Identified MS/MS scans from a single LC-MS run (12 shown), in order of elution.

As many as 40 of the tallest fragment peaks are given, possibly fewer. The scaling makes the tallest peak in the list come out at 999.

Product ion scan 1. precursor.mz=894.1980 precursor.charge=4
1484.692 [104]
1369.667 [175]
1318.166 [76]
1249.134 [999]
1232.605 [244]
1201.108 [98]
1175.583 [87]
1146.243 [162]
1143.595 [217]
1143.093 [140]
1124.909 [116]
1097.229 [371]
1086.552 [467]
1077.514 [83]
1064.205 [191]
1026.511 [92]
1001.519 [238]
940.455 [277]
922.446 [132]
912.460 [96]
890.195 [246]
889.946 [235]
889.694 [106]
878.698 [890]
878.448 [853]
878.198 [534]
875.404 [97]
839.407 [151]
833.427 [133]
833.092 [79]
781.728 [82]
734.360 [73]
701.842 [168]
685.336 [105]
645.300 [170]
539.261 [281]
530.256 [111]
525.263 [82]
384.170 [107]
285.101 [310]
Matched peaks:
734.36  y6
833.43  y7 +V
1001.52  y9 +PA
1175.58  y11 +SS
1232.61  y12 +G
1369.67  y13 +H
685.34  y13^2+
1484.69  y14 +D
875.40  y16^2+ +HQ
1086.55  y20^2+
1143.09  y21^2+ +I
1249.13  y23^2+ +PD
833.09  y23^3+
912.46  y25^3+ +TH
1026.51  y29^3+
1064.21  y30^3+ +L
1097.23  y31^3+ +V
1146.24  y32^3+ +M(+15.99)
285.10  b2 +HM(+15.99)
384.17  b3 +V
839.41  b8
940.46  b9 +T
1077.51  b10 +H
539.26  b10^2+
645.30  b12^2+ +PD
701.84  b13^2+ +I
922.45  b9-H2O
530.26  b10-H2O^2+
878.20  precursor-CH4SO^4+
889.69  precursor-H2O^4+
889.95  precursor-NH3^4+
878.45  precursor-CH4SO^4+ M+1
878.70  precursor-CH4SO^4+ M+2
890.20  precursor-NH3^4+ M+1
1143.60  y21^2+ M+1
Rank 1: HM(+15.99)VLAAAETHPDIPIVLHQDHGSSPAVC(+57.02)QASIR (0.99)
Modifications: oxidation on M2 and carbamidomethylation on C28
Share of listed intensity explained: 95%
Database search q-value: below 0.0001
Residues the ladder does not order: A5-E8, P11-D12, P14-L17, H18-Q19, P25-A26, C28-R33

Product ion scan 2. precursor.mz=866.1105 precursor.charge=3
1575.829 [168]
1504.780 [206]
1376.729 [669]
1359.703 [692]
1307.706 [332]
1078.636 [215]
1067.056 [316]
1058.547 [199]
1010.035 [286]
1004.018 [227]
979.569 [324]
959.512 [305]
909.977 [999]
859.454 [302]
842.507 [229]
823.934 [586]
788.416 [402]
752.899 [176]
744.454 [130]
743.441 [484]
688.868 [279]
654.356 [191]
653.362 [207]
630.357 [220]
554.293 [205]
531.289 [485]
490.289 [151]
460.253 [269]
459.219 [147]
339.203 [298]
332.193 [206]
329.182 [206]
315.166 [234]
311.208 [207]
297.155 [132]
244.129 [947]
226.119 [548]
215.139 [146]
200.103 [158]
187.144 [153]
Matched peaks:
332.19  y3 +NAK
460.25  y5 +GA
531.29  y6 +A
630.36  y7 +V
743.44  y8 +L
842.51  y9 +V
979.57  y10 +H
490.29  y10^2+
1078.64  y11 +V
1307.71  y14 +GGD
654.36  y14^2+
788.42  b8
859.45  b9 +A
315.17  y3-NH3
200.10  AGA internal
226.12  TAA-H2O internal
244.13  TAA internal
329.18  TLN internal
Rank 1: ASTLNTVTAAAQC(+57.02)GGDVHVLVAGANAK (0.90)
Modifications: carbamidomethylation on C13
Share of listed intensity explained: 47%
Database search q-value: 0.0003
Residues the ladder does not order: A1-T8, A10-C13, G14-D16, G23-A24, N25-K27

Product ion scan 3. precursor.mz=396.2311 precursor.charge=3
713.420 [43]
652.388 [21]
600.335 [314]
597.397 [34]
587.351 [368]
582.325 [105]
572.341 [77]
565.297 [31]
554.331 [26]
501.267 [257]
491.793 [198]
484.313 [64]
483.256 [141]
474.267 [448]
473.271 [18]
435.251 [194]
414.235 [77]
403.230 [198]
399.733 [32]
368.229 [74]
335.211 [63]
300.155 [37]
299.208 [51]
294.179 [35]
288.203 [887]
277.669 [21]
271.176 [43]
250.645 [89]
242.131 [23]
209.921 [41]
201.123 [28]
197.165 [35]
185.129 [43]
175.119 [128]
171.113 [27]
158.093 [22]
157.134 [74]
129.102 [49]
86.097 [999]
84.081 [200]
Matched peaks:
175.12  y1 +R
288.20  y2 +L
403.23  y3 +D
474.27  y4 +A
587.35  y5 +L
294.18  y5^2+
299.21  b3 +KGI
414.24  b4 +D
501.27  b5 +S
600.34  b6 +V
713.42  b7 +L
158.09  y1-NH3
271.18  y2-NH3
483.26  b5-H2O
242.13  b5-H2O^2+
582.33  b6-H2O
473.27  a5
572.34  a6
157.13  LA-CO internal
171.11  GI internal
185.13  LA internal
300.16  LAD internal
84.08  Imm-K-NH3
86.10  Imm-L/I
Rank 1: KGIDSVLADLR (0.99)
Modifications: none
Share of listed intensity explained: 82%
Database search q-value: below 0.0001
Residues the ladder does not order: K1-I3

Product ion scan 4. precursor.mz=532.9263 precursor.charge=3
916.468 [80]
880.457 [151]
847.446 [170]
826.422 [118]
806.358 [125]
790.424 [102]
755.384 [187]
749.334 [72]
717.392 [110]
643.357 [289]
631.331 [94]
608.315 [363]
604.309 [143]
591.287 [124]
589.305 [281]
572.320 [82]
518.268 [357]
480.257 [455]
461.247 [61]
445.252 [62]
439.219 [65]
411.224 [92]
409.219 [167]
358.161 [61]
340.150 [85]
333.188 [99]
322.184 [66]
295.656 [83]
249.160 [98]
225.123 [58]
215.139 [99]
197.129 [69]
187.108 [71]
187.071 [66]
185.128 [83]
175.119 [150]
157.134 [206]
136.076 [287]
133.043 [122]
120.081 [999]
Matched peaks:
175.12  y1 +R
322.18  y2 +F
409.22  y3 +S
480.26  y4 +A
608.32  y5 +Q
755.38  y6 +F
826.42  y7 +A
358.16  b3 +ELD
591.29  y5-NH3
295.66  y5-H2O^2+
225.12  b2-H2O
340.15  b3-H2O
439.22  b4-H2O
215.14  a2
187.07  GE internal
120.08  Imm-F
Rank 1: ELDVQGEAFQASFR (0.99)
Modifications: none
Share of listed intensity explained: 49%
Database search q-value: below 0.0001
Residues the ladder does not order: E1-D3, V4-E7

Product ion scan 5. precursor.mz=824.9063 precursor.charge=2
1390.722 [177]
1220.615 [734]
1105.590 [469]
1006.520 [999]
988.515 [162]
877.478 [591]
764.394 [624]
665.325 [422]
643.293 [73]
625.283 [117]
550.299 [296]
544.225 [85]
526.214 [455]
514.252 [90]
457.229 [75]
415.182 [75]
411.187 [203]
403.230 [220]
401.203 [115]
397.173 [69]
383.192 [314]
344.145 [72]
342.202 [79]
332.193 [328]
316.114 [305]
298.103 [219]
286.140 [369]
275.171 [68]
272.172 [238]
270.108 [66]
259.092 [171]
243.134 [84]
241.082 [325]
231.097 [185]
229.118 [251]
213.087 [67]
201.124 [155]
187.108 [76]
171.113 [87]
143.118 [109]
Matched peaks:
275.17  y3 +GAK
332.19  y4 +G
403.23  y5 +A
550.30  y6 +F
665.33  y7 +D
764.39  y8 +V
877.48  y9 +I
1006.52  y10 +E
1105.59  y11 +V
1220.62  y12 +D
1390.72  y14 +GL
259.09  b2 +EE
316.11  b3 +G
544.23  b5 +LD
643.29  b6 +V
201.12  y2-NH3
988.52  y10-H2O
241.08  b2-H2O
298.10  b3-H2O
411.19  b4-H2O
526.21  b5-H2O
625.28  b6-H2O
231.10  a2
143.12  GL-CO internal
171.11  GL internal
229.12  LD internal
243.13  EI internal
286.14  GLD internal
342.20  VEI internal
344.15  DVE internal
415.18  EGLD internal
457.23  LDVE internal
Rank 1: EEGLDVEIVDFAGGAK (0.99)
Modifications: none
Share of listed intensity explained: 89%
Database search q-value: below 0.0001
Residues the ladder does not order: G14-K16

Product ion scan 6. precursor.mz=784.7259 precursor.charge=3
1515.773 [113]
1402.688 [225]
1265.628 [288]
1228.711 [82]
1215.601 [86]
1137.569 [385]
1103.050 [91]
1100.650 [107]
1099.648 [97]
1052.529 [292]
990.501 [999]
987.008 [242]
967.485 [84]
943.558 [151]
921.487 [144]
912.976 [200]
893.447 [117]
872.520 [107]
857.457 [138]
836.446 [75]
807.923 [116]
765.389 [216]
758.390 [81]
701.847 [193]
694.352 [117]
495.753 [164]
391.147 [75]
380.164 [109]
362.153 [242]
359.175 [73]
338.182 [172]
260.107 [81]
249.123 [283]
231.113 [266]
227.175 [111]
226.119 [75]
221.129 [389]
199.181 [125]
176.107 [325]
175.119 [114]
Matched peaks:
175.12  y1 +R
338.18  y2 +Y
694.35  y5 +QVE
765.39  y6 +A
893.45  y7 +Q
990.50  y8 +P
495.75  y8^2+
1137.57  y9 +F
1265.63  y10 +Q
1402.69  y11 +H
701.85  y11^2+
1515.77  y12 +L
758.39  y12^2+
807.92  y13^2+ +V
857.46  y14^2+ +V
921.49  y15^2+ +Q
987.01  y16^2+ +M
1052.53  y17^2+ +M
1103.05  y18^2+ +T
249.12  b2 +FT
380.16  b3 +M
1215.60  b10
912.98  y15-NH3^2+
231.11  b2-H2O
362.15  b3-H2O
221.13  a2
226.12  PQ internal
260.11  MQ internal
359.18  MQV internal
391.15  MMQ internal
Rank 1: FTMMQVVLHQFPQAQVEYR (0.99)
Modifications: none
Share of listed intensity explained: 83%
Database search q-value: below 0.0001
Residues the ladder does not order: Q15-E17

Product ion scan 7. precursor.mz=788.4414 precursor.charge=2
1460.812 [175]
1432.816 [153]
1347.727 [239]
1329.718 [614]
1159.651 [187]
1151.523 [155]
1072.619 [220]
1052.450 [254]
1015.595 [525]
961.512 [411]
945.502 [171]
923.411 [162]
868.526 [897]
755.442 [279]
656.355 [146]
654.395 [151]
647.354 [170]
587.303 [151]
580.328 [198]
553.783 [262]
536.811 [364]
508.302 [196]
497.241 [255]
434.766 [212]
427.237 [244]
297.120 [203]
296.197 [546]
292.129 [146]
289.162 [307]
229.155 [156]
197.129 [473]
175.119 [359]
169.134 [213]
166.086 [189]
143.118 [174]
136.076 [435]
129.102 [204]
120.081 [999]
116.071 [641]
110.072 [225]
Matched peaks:
116.07  y1 +P
229.16  y2 +I
654.40  b6
755.44  b7 +T
868.53  b8 +L
434.77  b8^2+
1015.60  b9 +F
508.30  b9^2+
1072.62  b10 +G
536.81  b10^2+
1159.65  b11 +S
580.33  b11^2+
1347.73  b13 +ST
1460.81  b14 +I
1329.72  b13-H2O
1432.82  a14
292.13  FGS internal
120.08  Imm-F
Rank 1: VIRDVATLFGSSTIP (0.99)
Modifications: none
Share of listed intensity explained: 53%
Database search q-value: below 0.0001
Residues the ladder does not order: V1-A6, S12-T13

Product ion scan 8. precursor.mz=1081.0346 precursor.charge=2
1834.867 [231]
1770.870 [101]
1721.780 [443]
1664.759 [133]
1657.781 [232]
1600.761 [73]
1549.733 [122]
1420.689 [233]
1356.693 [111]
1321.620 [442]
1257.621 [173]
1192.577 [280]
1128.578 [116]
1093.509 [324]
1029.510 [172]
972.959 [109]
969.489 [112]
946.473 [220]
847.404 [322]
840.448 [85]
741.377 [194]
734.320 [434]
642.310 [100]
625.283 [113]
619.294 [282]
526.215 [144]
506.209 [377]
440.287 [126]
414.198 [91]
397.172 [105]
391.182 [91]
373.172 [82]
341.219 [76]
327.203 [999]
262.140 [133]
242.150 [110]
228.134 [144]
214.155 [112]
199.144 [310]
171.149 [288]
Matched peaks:
262.14  y2 +DK
391.18  y3 +E
506.21  y4 +D
619.29  y5 +I
734.32  y6 +D
847.40  y7 +L
946.47  y8 +V
1093.51  y9 +M(+15.99)
1192.58  y10 +V
1321.62  y11 +E
1420.69  y12 +V
1549.73  y13 +E
1664.76  y14 +D
1721.78  y15 +G
1834.87  y16 +L
199.14  b2 +VV
327.20  b3 +Q
440.29  b4 +L
741.38  b7 +GDE
840.45  b8 +V
969.49  b9 +E
1770.87  b16
373.17  y3-H2O
1029.51  y9-CH4SO
1128.58  y10-CH4SO
1257.62  y11-CH4SO
1356.69  y12-CH4SO
1600.76  y14-CH4SO
1657.78  y15-CH4SO
972.96  y17-H2O^2+
171.15  a2
214.16  QL-CO internal
228.13  VQ internal
242.15  QL internal
341.22  VQL internal
414.20  QLGD internal
Rank 1: VVQLGDEVEVM(+15.99)VLDIDEDK (0.99)
Modifications: oxidation on M11
Share of listed intensity explained: 94%
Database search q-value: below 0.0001
Residues the ladder does not order: D18-K19

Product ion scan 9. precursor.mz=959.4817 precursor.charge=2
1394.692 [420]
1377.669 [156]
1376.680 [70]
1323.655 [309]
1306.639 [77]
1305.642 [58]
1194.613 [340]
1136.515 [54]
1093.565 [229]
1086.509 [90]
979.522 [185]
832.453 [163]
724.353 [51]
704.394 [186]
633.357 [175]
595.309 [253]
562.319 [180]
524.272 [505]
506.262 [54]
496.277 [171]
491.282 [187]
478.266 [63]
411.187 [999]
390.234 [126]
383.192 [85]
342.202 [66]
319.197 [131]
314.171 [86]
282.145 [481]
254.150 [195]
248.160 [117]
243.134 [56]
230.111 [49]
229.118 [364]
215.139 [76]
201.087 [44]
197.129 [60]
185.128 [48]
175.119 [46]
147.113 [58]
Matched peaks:
147.11  y1 +K
248.16  y2 +T
319.20  y3 +A
390.23  y4 +A
491.28  y5 +T
562.32  y6 +A
633.36  y7 +A
704.39  y8 +A
832.45  y9 +Q
979.52  y10 +F
1093.57  y11 +N
1194.61  y12 +T
1323.66  y13 +E
1394.69  y14 +A
282.15  b3 +(-17.03)-QAV
411.19  b4 +E
524.27  b5 +I
595.31  b6 +A
724.35  b7 +E
1086.51  b10 +TNF
1305.64  y13-H2O
1306.64  y13-NH3
1376.68  y14-H2O
1377.67  y14-NH3
506.26  b5-H2O
254.15  a3
383.19  a4
496.28  a5
185.13  IA internal
201.09  AE internal
215.14  EI-CO internal
229.12  VE internal
243.13  EI internal
314.17  EIA internal
342.20  VEI internal
Rank 1: (-17.03)-QAVEIAETNFQAAATAATK (0.99)
Modifications: cyclisation to pyroglutamate on the N-terminus
Share of listed intensity explained: 96%
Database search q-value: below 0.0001
Residues the ladder does not order: Q1-V3

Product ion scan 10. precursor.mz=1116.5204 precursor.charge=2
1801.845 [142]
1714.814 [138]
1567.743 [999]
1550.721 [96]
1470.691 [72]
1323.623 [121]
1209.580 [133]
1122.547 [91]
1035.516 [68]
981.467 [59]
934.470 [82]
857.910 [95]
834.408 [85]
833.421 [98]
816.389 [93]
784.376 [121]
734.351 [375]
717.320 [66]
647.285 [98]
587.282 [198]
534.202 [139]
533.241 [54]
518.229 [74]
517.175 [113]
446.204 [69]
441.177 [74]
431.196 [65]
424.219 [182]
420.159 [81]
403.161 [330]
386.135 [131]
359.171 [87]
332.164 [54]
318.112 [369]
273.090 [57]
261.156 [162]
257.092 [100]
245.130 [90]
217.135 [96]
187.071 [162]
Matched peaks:
261.16  y2 +NK
424.22  y3 +Y
587.28  y4 +Y
734.35  y5 +F
833.42  y6 +V
934.47  y7 +T
1035.52  y8 +T
1122.55  y9 +S
1209.58  y10 +S
1323.62  y11 +N
1470.69  y12 +F
1567.74  y13 +P
784.38  y13^2+
1714.81  y14 +F
857.91  y14^2+
1801.85  y15 +S
187.07  b2 +GE
318.11  b3 +M
431.20  b4 +L
518.23  b5 +S
717.32  y5-NH3
816.39  y6-NH3
1550.72  y13-NH3
647.29  b6-H2O
217.14  ML-CO internal
245.13  ML internal
332.16  MLS internal
359.17  PFN internal
441.18  YYN internal
446.20  PFNS internal
Rank 1: GEMLSFPFNSSTTVFYYNK (0.99)
Modifications: none
Share of listed intensity explained: 80%
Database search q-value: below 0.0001
Residues the ladder does not order: G1-E2, N18-K19

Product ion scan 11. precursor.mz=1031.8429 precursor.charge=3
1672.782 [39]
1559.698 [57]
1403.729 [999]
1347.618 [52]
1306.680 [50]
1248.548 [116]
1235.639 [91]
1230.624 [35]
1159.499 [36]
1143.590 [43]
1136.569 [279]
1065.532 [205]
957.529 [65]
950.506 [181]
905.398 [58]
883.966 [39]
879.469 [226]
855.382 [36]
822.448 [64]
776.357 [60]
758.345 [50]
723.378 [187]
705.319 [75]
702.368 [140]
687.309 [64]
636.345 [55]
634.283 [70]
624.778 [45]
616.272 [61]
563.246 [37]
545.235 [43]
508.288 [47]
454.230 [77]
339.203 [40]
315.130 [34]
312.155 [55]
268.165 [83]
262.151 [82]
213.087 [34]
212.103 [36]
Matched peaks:
262.15  y2 +SR
508.29  y4 +FV
636.35  y5 +Q
723.38  y6 +S
822.45  y7 +V
879.47  y8 +G
950.51  y9 +A
1065.53  y10 +D
1136.57  y11 +A
1235.64  y12 +V
1306.68  y13 +A
1403.73  y14 +P
702.37  y14^2+
1230.62  y26^2+
563.25  b6
634.28  b7 +A
705.32  b8 +A
776.36  b9 +A
905.40  b10 +E
1248.55  b15
1347.62  b16 +V
212.10  b3-H2O
545.24  b6-H2O
616.27  b7-H2O
687.31  b8-H2O
758.35  b9-H2O
1159.50  b14-H2O
1559.70  b18-H2O
1672.78  b19-H2O
268.17  PAV internal
315.13  AEGG internal
339.20  PAVA internal
454.23  PAVAD internal
Rank 1: GTAFDAAAAEGGSAAVETLPAVADAGVSQFVSR (0.99)
Modifications: none
Share of listed intensity explained: 92%
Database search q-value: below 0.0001
Residues the ladder does not order: G1-A6, G11-A15, E17-L19, F30-V31, S32-R33

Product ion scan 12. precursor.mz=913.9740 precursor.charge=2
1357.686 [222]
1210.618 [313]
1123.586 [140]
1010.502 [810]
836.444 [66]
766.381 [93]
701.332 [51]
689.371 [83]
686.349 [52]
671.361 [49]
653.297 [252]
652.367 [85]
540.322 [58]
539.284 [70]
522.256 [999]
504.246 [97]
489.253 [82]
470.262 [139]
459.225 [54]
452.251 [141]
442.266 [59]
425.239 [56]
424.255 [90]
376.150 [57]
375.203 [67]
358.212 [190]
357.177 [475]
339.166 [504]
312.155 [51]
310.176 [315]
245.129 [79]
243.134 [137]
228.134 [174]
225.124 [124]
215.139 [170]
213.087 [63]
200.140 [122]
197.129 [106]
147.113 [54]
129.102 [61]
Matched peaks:
147.11  y1 +K
310.18  y2 +Y
522.26  y4 +PD
653.30  y5 +M
766.38  y6 +L
1010.50  y8 +PF
1123.59  y9 +L
1210.62  y10 +S
1357.69  y11 +F
243.13  b2 +EL
357.18  b3 +N
470.26  b4 +L
129.10  y1-H2O
504.25  y4-H2O
225.12  b2-H2O
339.17  b3-H2O
452.25  b4-H2O
686.35  b6-H2O
215.14  a2
442.27  a4
200.14  LN-CO internal
213.09  PD internal
228.13  LN internal
245.13  PF internal
358.21  LPF internal
375.20  NLF internal
376.15  PDY internal
489.25  PFLM internal
701.33  PFLMPD internal
Rank 1: ELNLFSLPFLMPDYK (0.99)
Modifications: none
Share of listed intensity explained: 89%
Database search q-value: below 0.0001
Residues the ladder does not order: E1-L2, P8-F9, P12-D13

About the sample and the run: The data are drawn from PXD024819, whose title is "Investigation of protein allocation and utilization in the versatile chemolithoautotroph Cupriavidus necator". The biological material was derived from Cupriavidus necator H16. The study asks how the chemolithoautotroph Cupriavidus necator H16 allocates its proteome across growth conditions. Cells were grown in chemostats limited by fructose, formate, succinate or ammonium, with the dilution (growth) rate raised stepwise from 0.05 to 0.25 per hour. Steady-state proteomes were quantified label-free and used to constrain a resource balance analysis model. Recorded for this sample: strain: H16 (DSM 428); genome: GCA_000009285.2; material: whole cells; setting: chemostat steady state; medium: minimal medium, ammonium limitation (fructose carbon source); dilution rate: 0.20 per hour. The protease here was trypsin. The measurements used Q Exactive HF as the mass spectrometer and HCD for fragmentation.